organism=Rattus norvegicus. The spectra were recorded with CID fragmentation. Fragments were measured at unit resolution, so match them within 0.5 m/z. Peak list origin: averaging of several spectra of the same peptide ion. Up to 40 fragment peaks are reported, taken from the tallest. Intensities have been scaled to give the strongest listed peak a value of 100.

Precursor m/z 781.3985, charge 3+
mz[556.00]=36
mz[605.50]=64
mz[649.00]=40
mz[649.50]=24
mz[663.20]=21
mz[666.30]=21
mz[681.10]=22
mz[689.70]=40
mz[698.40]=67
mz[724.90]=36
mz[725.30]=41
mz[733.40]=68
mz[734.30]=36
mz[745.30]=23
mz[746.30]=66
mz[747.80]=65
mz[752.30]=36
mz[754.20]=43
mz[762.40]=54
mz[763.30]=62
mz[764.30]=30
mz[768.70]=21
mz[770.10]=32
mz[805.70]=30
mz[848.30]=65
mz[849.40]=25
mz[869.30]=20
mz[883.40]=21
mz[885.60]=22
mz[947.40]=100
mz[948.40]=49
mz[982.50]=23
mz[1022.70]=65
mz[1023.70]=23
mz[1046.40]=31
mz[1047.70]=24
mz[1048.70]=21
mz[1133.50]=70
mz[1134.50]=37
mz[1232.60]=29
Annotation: b10++ (556.00); b11++ (605.50); b12++ (649.00); y12++ (681.10); b13++ (698.40); y19+++ (724.90); y6+ (733.40); y6+ M+1 (734.30); b7+ (746.30); b14++ (747.80); y20+++ (762.40); b15++ (805.70); y7+ (848.30); y7+ M+1 (849.40); b8+ (883.40); b16++ (885.60); y8+ (947.40); y8+ M+1 (948.40); b9+ (982.50); y18++ (1022.70); y9+ (1046.40); y10+ (1133.50); y10+ M+1 (1134.50); y11+ (1232.60)
Possible peptides:
1) GLKDNFAHVQVSVVDC(+57.02)PDLTK	99%
Modifications: carbamidomethylation on C16
Elemental formula: C102H164N28O33S
Theoretical neutral mass: 2341.1736 Da
From protein: Ester hydrolase C11orf54 homolog (Q5U2Q3)
Location: 23-43
Organism: Rattus norvegicus
Residues the ladder does not order: D4-A7, P17-K21